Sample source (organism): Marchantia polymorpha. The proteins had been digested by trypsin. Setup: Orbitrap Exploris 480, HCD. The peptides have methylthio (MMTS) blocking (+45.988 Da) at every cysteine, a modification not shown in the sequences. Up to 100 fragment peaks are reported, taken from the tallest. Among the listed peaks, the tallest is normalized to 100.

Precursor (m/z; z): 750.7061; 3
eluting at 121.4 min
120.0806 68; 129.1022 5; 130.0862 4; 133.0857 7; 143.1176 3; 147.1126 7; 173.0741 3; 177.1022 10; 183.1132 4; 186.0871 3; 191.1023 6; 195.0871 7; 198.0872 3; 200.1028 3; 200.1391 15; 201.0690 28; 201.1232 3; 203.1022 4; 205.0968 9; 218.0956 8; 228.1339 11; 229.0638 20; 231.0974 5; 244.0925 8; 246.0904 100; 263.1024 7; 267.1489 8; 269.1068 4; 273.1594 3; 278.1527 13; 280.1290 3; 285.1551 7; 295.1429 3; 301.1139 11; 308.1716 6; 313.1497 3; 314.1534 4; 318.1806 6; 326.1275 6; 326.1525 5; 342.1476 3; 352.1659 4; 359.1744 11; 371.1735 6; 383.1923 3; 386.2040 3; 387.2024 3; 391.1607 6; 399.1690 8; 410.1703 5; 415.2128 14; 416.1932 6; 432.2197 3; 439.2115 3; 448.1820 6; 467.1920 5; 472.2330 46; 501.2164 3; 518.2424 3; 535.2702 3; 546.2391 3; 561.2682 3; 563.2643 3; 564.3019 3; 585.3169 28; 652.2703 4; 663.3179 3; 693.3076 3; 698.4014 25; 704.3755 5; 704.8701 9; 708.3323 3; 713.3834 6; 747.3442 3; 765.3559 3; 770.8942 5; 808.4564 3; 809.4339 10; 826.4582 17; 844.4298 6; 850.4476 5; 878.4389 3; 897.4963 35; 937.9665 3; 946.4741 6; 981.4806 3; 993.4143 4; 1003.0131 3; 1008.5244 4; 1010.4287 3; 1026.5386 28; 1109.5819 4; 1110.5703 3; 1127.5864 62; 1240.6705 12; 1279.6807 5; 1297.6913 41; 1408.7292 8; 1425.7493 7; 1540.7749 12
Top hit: MNLGFFDQGLTEAQLLGHMK - 0.99
Chemical formula: C100H156N26O29S2
Precursor mass error: -0.4 ppm
Explained intensity: 86%
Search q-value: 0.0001
Protein's organism: Marchantia polymorpha
Precursor neutral mass: 2249.096 Da
Order not shown by the fragments: M1-N2
Peak identities:
120.08 → imm F
129.10 → y1-H2O
130.09 → y1-NH3
147.11 → y1
177.10 → int GF-CO
186.09 → int QG
195.09 → int GH
200.10 → int AQ
200.14 → int NL-CO
203.10 → int TE-CO
205.10 → int GF
218.10 → a2
228.13 → int NL
229.06 → b2-NH3
231.10 → int TE
244.09 → int DQ
246.09 → b2
263.10 → int FD
267.15 → int FF-CO
269.11 → int HM
278.15 → y2
285.16 → int NLG
295.14 → int FF
301.11 → int DQG
308.17 → int LGH
318.18 → int LGF
326.13 → int GHM
342.15 → b3-NH3
352.17 → int GFF
359.17 → b3
391.16 → int FDQ
399.17 → b4-NH3
410.17 → int FFD
415.21 → y3
416.19 → b4
439.21 → int LGHM
448.18 → int FDQG
467.19 → int GFFD
472.23 → y4
535.27 → a5
546.24 → b5-NH3
563.26 → b5
564.30 → y10++
585.32 → y5
693.31 → b6-NH3
698.40 → y6
704.38 → y13-H2O++
704.87 → y13-NH3++
713.38 → y13++
770.89 → y14++
809.43 → y7-NH3
826.46 → y7
844.43 → y15++
897.50 → y8
937.97 → y17-NH3++
946.47 → y17++
993.41 → b9-NH3
1003.01 → y18++
1008.52 → y9-H2O
1026.54 → y9
1109.58 → y10-H2O
1127.59 → y10
1240.67 → y11
1279.68 → y12-H2O
1297.69 → y12
1408.73 → y13-NH3
1425.75 → y13
1540.77 → y14